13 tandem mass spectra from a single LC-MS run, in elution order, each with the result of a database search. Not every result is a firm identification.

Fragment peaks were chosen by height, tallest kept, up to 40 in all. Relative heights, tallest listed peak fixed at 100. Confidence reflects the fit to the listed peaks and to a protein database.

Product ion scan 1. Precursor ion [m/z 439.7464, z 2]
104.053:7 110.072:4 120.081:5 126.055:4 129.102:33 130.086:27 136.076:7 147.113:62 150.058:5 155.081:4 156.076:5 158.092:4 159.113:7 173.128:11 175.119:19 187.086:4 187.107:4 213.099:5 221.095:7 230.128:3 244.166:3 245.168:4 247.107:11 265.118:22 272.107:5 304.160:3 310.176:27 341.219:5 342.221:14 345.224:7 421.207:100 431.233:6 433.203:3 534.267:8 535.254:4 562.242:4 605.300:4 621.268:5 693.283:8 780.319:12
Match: RYVDAVR
Chance of being right: 75%
Competing matches: YRVDAVR (confidence 15%)
More than one peptide fits the precursor and some of the fragments.
Peak annotations, assuming the first:
104.053 7 unassigned
110.072 4 unassigned
120.081 5 unassigned
126.055 4 unassigned
129.102 33 unassigned
130.086 27 unassigned
136.076 7 imm. Y
147.113 62 unassigned
150.058 5 unassigned
155.081 4 unassigned
156.076 5 unassigned
158.092 4 y1-NH3
159.113 7 unassigned
173.128 11 unassigned
175.119 19 y1
187.086 4 unassigned
187.107 4 unassigned
213.099 5 unassigned
221.095 7 unassigned
230.128 3 unassigned
244.166 3 unassigned
245.168 4 unassigned
247.107 11 unassigned
265.118 22 unassigned
272.107 5 unassigned
304.160 3 unassigned
310.176 27 unassigned
341.219 5 unassigned
342.221 14 unassigned
345.224 7 y3
421.207 100 unassigned
431.233 6 p-NH3²⁺
433.203 3 unassigned
534.267 8 b4
535.254 4 unassigned
562.242 4 unassigned
605.300 4 b5
621.268 5 unassigned
693.283 8 unassigned
780.319 12 unassigned

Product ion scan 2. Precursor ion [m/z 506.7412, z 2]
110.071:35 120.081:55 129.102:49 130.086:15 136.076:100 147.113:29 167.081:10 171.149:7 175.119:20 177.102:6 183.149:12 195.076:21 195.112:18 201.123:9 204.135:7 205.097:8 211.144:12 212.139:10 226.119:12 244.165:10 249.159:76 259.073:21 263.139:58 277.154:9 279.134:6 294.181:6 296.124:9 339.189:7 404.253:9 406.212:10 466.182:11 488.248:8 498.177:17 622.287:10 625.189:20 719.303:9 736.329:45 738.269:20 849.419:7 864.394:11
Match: YINSEC(cam)VK
Chance of being right: 99%
Competing matches: nothing close
Peak annotations:
110.071 35 unassigned
120.081 55 unassigned
129.102 49 y1-H2O
130.086 15 y1-NH3
136.076 100 imm. Y
147.113 29 y1
167.081 10 unassigned
171.149 7 unassigned
175.119 20 unassigned
177.102 6 unassigned
183.149 12 unassigned
195.076 21 unassigned
195.112 18 unassigned
201.123 9 unassigned
204.135 7 unassigned
205.097 8 unassigned
211.144 12 unassigned
212.139 10 unassigned
226.119 12 unassigned
244.165 10 unassigned
249.159 76 a2
259.073 21 unassigned
263.139 58 unassigned
277.154 9 b2
279.134 6 unassigned
294.181 6 unassigned
296.124 9 unassigned
339.189 7 unassigned
404.253 9 unassigned
406.212 10 y3
466.182 11 unassigned
488.248 8 unassigned
498.177 17 unassigned
622.287 10 y5
625.189 20 unassigned
719.303 9 y6-NH3
736.329 45 y6
738.269 20 unassigned
849.419 7 y7
864.394 11 unassigned

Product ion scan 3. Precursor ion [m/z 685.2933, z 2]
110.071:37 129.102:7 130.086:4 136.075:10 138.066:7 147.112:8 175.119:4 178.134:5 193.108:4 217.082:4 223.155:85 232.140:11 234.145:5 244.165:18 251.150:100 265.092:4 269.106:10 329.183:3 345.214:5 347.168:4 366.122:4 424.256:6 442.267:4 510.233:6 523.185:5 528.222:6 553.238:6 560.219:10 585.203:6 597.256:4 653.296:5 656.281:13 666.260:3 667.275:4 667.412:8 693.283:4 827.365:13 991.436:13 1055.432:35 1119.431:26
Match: HLPM(ox)YDEM(ox)SSK
Chance of being right: 90%
Competing matches: nothing close
Peak annotations:
110.071 37 imm. H
129.102 7 y1-H2O
130.086 4 y1-NH3
136.075 10 imm. Y
138.066 7 unassigned
147.112 8 y1
175.119 4 unassigned
178.134 5 unassigned
193.108 4 unassigned
217.082 4 unassigned
223.155 85 a2
232.140 11 unassigned
234.145 5 y2
244.165 18 unassigned
251.150 100 b2
265.092 4 unassigned
269.106 10 unassigned
329.183 3 unassigned
345.214 5 unassigned
347.168 4 unassigned
366.122 4 unassigned
424.256 6 unassigned
442.267 4 unassigned
510.233 6 unassigned
523.185 5 int(PM(ox)YD)
528.222 6 y9-CH4SO²⁺
553.238 6 unassigned
560.219 10 y9²⁺
585.203 6 unassigned
597.256 4 y5
653.296 5 unassigned
656.281 13 unassigned
666.260 3 unassigned
667.275 4 unassigned
667.412 8 unassigned
693.283 4 unassigned
827.365 13 unassigned
991.436 13 unassigned
1055.432 35 y9-CH4SO
1119.431 26 y9

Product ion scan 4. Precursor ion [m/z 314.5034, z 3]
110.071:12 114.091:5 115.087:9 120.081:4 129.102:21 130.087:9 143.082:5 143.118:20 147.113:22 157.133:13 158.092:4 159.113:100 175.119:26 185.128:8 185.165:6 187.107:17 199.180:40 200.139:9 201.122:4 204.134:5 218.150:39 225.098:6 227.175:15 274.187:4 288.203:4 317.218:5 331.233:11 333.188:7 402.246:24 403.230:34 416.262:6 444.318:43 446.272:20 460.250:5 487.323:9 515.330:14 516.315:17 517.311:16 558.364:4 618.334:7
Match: VSHGWTVR
Chance of being right: 95%
Competing matches: nothing close
Peak annotations:
110.071 12 imm. H
114.091 5 unassigned
115.087 9 unassigned
120.081 4 unassigned
129.102 21 unassigned
130.087 9 unassigned
143.082 5 unassigned
143.118 20 unassigned
147.113 22 unassigned
157.133 13 unassigned
158.092 4 y1-NH3
159.113 100 a2
175.119 26 y1
185.128 8 unassigned
185.165 6 unassigned
187.107 17 b2
199.180 40 unassigned
200.139 9 unassigned
201.122 4 unassigned
204.134 5 unassigned
218.150 39 unassigned
225.098 6 unassigned
227.175 15 unassigned
274.187 4 y2
288.203 4 unassigned
317.218 5 unassigned
331.233 11 unassigned
333.188 7 unassigned
402.246 24 unassigned
403.230 34 unassigned
416.262 6 unassigned
444.318 43 unassigned
446.272 20 unassigned
460.250 5 unassigned
487.323 9 unassigned
515.330 14 unassigned
516.315 17 unassigned
517.311 16 unassigned
558.364 4 unassigned
618.334 7 y5

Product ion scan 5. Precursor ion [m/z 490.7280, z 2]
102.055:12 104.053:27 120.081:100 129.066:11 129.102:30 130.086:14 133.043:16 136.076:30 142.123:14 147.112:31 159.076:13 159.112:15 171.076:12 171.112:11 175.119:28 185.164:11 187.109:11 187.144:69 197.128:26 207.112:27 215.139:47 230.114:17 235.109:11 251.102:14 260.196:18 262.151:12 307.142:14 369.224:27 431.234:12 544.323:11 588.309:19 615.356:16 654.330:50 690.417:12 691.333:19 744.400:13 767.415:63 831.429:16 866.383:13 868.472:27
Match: TGMAEALC(cam)K
Chance of being right: 90%
Competing matches: nothing close
Peak annotations:
102.055 12 imm. E
104.053 27 imm. M
120.081 100 unassigned
129.066 11 unassigned
129.102 30 y1-H2O
130.086 14 y1-NH3
133.043 16 imm. C(cam)
136.076 30 unassigned
142.123 14 unassigned
147.112 31 y1
159.076 13 b2
159.112 15 unassigned
171.076 12 unassigned
171.112 11 unassigned
175.119 28 unassigned
185.164 11 unassigned
187.109 11 unassigned
187.144 69 unassigned
197.128 26 unassigned
207.112 27 unassigned
215.139 47 unassigned
230.114 17 unassigned
235.109 11 unassigned
251.102 14 unassigned
260.196 18 unassigned
262.151 12 unassigned
307.142 14 y2
369.224 27 unassigned
431.234 12 unassigned
544.323 11 unassigned
588.309 19 unassigned
615.356 16 unassigned
654.330 50 unassigned
690.417 12 unassigned
691.333 19 y6
744.400 13 unassigned
767.415 63 unassigned
831.429 16 unassigned
866.383 13 unassigned
868.472 27 unassigned
Probable second peptide in the scan: FSEALQAGR (2+), giving y1 175.119, b2 235.109, y4 431.234, y5 544.323, y6 615.356, y7 744.400, y8 831.429

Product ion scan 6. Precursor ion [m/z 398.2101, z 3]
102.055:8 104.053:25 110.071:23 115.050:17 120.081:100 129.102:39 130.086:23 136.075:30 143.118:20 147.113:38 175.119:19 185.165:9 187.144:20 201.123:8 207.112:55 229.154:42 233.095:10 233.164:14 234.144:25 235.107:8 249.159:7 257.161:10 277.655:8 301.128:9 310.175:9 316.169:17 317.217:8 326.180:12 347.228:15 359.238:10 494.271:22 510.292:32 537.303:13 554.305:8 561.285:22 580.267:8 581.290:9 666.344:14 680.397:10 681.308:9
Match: FLDNKEDIAK
Chance of being right: 60%
Competing matches: nothing close
Peak annotations:
102.055 8 imm. E
104.053 25 unassigned
110.071 23 unassigned
115.050 17 unassigned
120.081 100 imm. F
129.102 39 y1-H2O
130.086 23 y1-NH3
136.075 30 unassigned
143.118 20 unassigned
147.113 38 y1
175.119 19 unassigned
185.165 9 unassigned
187.144 20 unassigned
201.123 8 y2-NH3
207.112 55 unassigned
229.154 42 unassigned
233.095 10 unassigned
233.164 14 a2
234.144 25 unassigned
235.107 8 unassigned
249.159 7 unassigned
257.161 10 unassigned
277.655 8 unassigned
301.128 9 unassigned
310.175 9 unassigned
316.169 17 unassigned
317.217 8 unassigned
326.180 12 unassigned
347.228 15 unassigned
359.238 10 unassigned
494.271 22 unassigned
510.292 32 unassigned
537.303 13 unassigned
554.305 8 unassigned
561.285 22 unassigned
580.267 8 unassigned
581.290 9 unassigned
666.344 14 unassigned
680.397 10 unassigned
681.308 9 unassigned

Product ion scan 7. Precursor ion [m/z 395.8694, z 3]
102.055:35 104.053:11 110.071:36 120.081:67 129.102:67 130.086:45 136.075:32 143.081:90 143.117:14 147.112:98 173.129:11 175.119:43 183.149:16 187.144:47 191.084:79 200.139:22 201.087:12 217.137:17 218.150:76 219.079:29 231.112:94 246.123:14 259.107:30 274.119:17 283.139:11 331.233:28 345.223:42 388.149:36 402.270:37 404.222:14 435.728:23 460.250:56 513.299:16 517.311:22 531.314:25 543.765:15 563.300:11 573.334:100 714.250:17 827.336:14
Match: VSEHMDNIIK
Chance of being right: 90%
Competing matches: nothing close
Peak annotations:
102.055 35 imm. E
104.053 11 imm. M
110.071 36 imm. H
120.081 67 unassigned
129.102 67 y1-H2O
130.086 45 y1-NH3
136.075 32 unassigned
143.081 90 unassigned
143.117 14 unassigned
147.112 98 y1
173.129 11 unassigned
175.119 43 unassigned
183.149 16 unassigned
187.144 47 y3²⁺
191.084 79 unassigned
200.139 22 unassigned
201.087 12 unassigned
217.137 17 unassigned
218.150 76 unassigned
219.079 29 unassigned
231.112 94 unassigned
246.123 14 unassigned
259.107 30 unassigned
274.119 17 unassigned
283.139 11 unassigned
331.233 28 unassigned
345.223 42 unassigned
388.149 36 unassigned
402.270 37 unassigned
404.222 14 unassigned
435.728 23 y7²⁺
460.250 56 unassigned
513.299 16 unassigned
517.311 22 unassigned
531.314 25 unassigned
543.765 15 y9²⁺
563.300 11 unassigned
573.334 100 unassigned
714.250 17 unassigned
827.336 14 unassigned

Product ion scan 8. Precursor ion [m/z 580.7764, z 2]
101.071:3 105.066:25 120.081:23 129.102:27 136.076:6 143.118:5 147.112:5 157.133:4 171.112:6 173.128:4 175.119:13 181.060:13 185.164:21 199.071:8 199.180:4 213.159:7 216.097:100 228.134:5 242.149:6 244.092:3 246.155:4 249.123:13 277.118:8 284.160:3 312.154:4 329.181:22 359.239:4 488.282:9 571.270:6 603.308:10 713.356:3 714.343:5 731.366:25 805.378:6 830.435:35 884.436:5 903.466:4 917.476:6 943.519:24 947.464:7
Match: FEEAISSYSK
Chance of being right: 90%
Competing matches: nothing close
Peak annotations:
101.071 3 unassigned
105.066 25 unassigned
120.081 23 imm. F
129.102 27 y1-H2O
136.076 6 imm. Y
143.118 5 unassigned
147.112 5 y1
157.133 4 unassigned
171.112 6 unassigned
173.128 4 unassigned
175.119 13 unassigned
181.060 13 unassigned
185.164 21 unassigned
199.071 8 unassigned
199.180 4 unassigned
213.159 7 unassigned
216.097 100 unassigned
228.134 5 unassigned
242.149 6 unassigned
244.092 3 unassigned
246.155 4 unassigned
249.123 13 a2
277.118 8 b2
284.160 3 unassigned
312.154 4 unassigned
329.181 22 unassigned
359.239 4 unassigned
488.282 9 unassigned
571.270 6 y5
603.308 10 unassigned
713.356 3 unassigned
714.343 5 unassigned
731.366 25 unassigned
805.378 6 unassigned
830.435 35 unassigned
884.436 5 y8
903.466 4 unassigned
917.476 6 unassigned
943.519 24 unassigned
947.464 7 unassigned
Probable second peptide in the scan: SQIVQDELAR (2+), giving y1 175.119, b2 216.097, y2 246.155, b3 329.181, y3 359.239, y4 488.282, y5 603.308, y6 731.366, y7 830.435, y8 943.519

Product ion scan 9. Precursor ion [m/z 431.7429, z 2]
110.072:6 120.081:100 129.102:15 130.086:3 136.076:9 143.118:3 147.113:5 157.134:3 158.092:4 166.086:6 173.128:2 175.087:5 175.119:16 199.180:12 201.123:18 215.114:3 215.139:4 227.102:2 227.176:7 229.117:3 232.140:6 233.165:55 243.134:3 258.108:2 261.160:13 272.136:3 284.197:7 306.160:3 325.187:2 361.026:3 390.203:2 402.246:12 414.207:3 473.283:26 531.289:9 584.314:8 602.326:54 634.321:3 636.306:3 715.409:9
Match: FLEAGIGR
Chance of being right: 99%
Competing matches: nothing close
Peak annotations:
110.072 6 unassigned
120.081 100 imm. F
129.102 15 unassigned
130.086 3 unassigned
136.076 9 unassigned
143.118 3 unassigned
147.113 5 unassigned
157.134 3 unassigned
158.092 4 y1-NH3
166.086 6 unassigned
173.128 2 unassigned
175.087 5 unassigned
175.119 16 y1
199.180 12 unassigned
201.123 18 unassigned
215.114 3 y2-NH3
215.139 4 int(LE-CO)
227.102 2 unassigned
227.176 7 unassigned
229.117 3 unassigned
232.140 6 y2
233.165 55 a2
243.134 3 int(LE)
258.108 2 int(EAG)
261.160 13 b2
272.136 3 unassigned
284.197 7 unassigned
306.160 3 unassigned
325.187 2 unassigned
361.026 3 unassigned
390.203 2 b3
402.246 12 y4
414.207 3 unassigned
473.283 26 y5
531.289 9 unassigned
584.314 8 y6-H2O
602.326 54 y6
634.321 3 unassigned
636.306 3 unassigned
715.409 9 y7

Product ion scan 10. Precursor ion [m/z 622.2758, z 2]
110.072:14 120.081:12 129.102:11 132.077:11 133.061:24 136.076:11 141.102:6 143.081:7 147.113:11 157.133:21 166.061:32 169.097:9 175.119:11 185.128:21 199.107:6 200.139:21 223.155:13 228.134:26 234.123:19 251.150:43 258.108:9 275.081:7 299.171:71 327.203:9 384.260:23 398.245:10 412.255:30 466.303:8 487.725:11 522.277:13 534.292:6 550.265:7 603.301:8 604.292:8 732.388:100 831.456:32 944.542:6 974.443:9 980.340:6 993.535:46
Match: NC(cam)TYGDLAAMK
Chance of being right: 60%
Competing matches: nothing close
Peak annotations:
110.072 14 unassigned
120.081 12 unassigned
129.102 11 y1-H2O
132.077 11 unassigned
133.061 24 unassigned
136.076 11 imm. Y
141.102 6 unassigned
143.081 7 unassigned
147.113 11 y1
157.133 21 unassigned
166.061 32 unassigned
169.097 9 unassigned
175.119 11 unassigned
185.128 21 unassigned
199.107 6 unassigned
200.139 21 unassigned
223.155 13 unassigned
228.134 26 unassigned
234.123 19 unassigned
251.150 43 unassigned
258.108 9 unassigned
275.081 7 b2
299.171 71 unassigned
327.203 9 unassigned
384.260 23 unassigned
398.245 10 unassigned
412.255 30 unassigned
466.303 8 unassigned
487.725 11 unassigned
522.277 13 unassigned
534.292 6 unassigned
550.265 7 unassigned
603.301 8 unassigned
604.292 8 unassigned
732.388 100 unassigned
831.456 32 unassigned
944.542 6 unassigned
974.443 9 unassigned
980.340 6 unassigned
993.535 46 unassigned

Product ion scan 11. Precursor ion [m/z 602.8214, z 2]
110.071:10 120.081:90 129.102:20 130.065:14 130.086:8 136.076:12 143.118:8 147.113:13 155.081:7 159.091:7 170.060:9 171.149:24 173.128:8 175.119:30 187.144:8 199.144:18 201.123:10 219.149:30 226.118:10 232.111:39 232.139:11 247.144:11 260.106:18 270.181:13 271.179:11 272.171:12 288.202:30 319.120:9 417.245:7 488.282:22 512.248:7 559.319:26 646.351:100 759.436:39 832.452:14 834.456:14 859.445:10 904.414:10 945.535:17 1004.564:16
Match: C(cam)VLSLTENLR
Chance of being right: 90%
Competing matches: nothing close
Peak annotations:
110.071 10 unassigned
120.081 90 unassigned
129.102 20 unassigned
130.065 14 unassigned
130.086 8 unassigned
136.076 12 unassigned
143.118 8 unassigned
147.113 13 unassigned
155.081 7 unassigned
159.091 7 unassigned
170.060 9 unassigned
171.149 24 unassigned
173.128 8 unassigned
175.119 30 y1
187.144 8 unassigned
199.144 18 unassigned
201.123 10 unassigned
219.149 30 unassigned
226.118 10 unassigned
232.111 39 a2
232.139 11 unassigned
247.144 11 unassigned
260.106 18 b2
270.181 13 unassigned
271.179 11 y2-NH3
272.171 12 unassigned
288.202 30 y2
319.120 9 unassigned
417.245 7 unassigned
488.282 22 unassigned
512.248 7 unassigned
559.319 26 unassigned
646.351 100 unassigned
759.436 39 unassigned
832.452 14 y7
834.456 14 unassigned
859.445 10 unassigned
904.414 10 unassigned
945.535 17 y8
1004.564 16 unassigned

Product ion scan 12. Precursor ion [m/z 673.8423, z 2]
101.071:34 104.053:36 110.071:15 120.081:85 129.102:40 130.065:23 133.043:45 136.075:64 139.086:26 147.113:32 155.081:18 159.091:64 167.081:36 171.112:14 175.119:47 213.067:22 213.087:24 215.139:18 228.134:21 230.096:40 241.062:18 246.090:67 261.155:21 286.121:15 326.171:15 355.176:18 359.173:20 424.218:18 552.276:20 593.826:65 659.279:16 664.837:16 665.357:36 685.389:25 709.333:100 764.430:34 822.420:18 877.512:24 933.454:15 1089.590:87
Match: C(cam)PPDIVLYVDR
Chance of being right: 99%
Competing matches: nothing close
Peak annotations:
101.071 34 unassigned
104.053 36 unassigned
110.071 15 unassigned
120.081 85 unassigned
129.102 40 unassigned
130.065 23 unassigned
133.043 45 a1
136.075 64 imm. Y
139.086 26 unassigned
147.113 32 unassigned
155.081 18 unassigned
159.091 64 unassigned
167.081 36 unassigned
171.112 14 unassigned
175.119 47 y1
213.067 22 unassigned
213.087 24 unassigned
215.139 18 unassigned
228.134 21 unassigned
230.096 40 a2
241.062 18 unassigned
246.090 67 unassigned
261.155 21 unassigned
286.121 15 unassigned
326.171 15 int(PDI)
355.176 18 unassigned
359.173 20 unassigned
424.218 18 unassigned
552.276 20 y4
593.826 65 y10²⁺
659.279 16 unassigned
664.837 16 p-H2O²⁺
665.357 36 y5
685.389 25 unassigned
709.333 100 unassigned
764.430 34 y6
822.420 18 unassigned
877.512 24 y7
933.454 15 unassigned
1089.590 87 y9

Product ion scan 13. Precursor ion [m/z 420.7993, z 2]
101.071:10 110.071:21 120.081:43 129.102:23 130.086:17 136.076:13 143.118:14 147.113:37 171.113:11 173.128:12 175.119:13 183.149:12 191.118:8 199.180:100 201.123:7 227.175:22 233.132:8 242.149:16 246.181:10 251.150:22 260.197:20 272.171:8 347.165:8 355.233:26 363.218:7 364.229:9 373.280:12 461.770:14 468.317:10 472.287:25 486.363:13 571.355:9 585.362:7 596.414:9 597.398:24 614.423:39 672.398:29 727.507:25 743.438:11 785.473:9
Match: LLQLLIK
Chance of being right: 90%
Competing matches: LLQLLLK (confidence 10%)
I/L variants: identical fragment masses.
Peak annotations, assuming the first:
101.071 10 imm. Q
110.071 21 unassigned
120.081 43 unassigned
129.102 23 y1-H2O
130.086 17 y1-NH3
136.076 13 unassigned
143.118 14 unassigned
147.113 37 y1
171.113 11 unassigned
173.128 12 unassigned
175.119 13 unassigned
183.149 12 unassigned
191.118 8 unassigned
199.180 100 a2
201.123 7 unassigned
227.175 22 b2
233.132 8 unassigned
242.149 16 int(LQ)
246.181 10 unassigned
251.150 22 unassigned
260.197 20 y2
272.171 8 unassigned
347.165 8 unassigned
355.233 26 b3
363.218 7 unassigned
364.229 9 unassigned
373.280 12 y3
461.770 14 unassigned
468.317 10 b4
472.287 25 unassigned
486.363 13 y4
571.355 9 unassigned
585.362 7 unassigned
596.414 9 unassigned
597.398 24 y5-NH3
614.423 39 y5
672.398 29 unassigned
727.507 25 y6
743.438 11 unassigned
785.473 9 unassigned

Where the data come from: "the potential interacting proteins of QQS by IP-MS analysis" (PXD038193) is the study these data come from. Sample species: Arabidopsis thaliana. Conditions of this sample: material: anthers; time: flower stage 12-15; genotype: QQS overexpression (35S:QQS-Flag); extract: anti-FLAG immunoprecipitation. The proteins underwent trypsin digestion. Data were collected with HCD fragmentation on LTQ.